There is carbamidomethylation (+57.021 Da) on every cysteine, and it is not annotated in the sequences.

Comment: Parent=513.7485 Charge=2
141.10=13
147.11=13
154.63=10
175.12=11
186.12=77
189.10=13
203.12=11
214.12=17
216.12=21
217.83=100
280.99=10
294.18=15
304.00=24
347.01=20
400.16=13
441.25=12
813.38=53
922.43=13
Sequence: NVDQEFFK (confidence 0.95)
Elemental formula: C47H67N11O15 | Mass error: +0.6 ppm | Explained intensity: 42% | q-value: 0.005
What each peak is: y1 at 147.11, a2 at 186.12, b2 at 214.12, y2 at 294.18, y3 at 441.25, y6 at 813.38

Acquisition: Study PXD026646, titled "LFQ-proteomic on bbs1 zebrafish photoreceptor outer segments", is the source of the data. The sample is from Danio rerio. Sample details: material: photoreceptor outer segments (retina); genotype: wild type sibling; time: adult, 5 months; extract: sucrose gradient enriched outer segments. The peptides come from proteins digested with trypsin. Mass spectrometer: Q Exactive HF. Fragmentation method: HCD.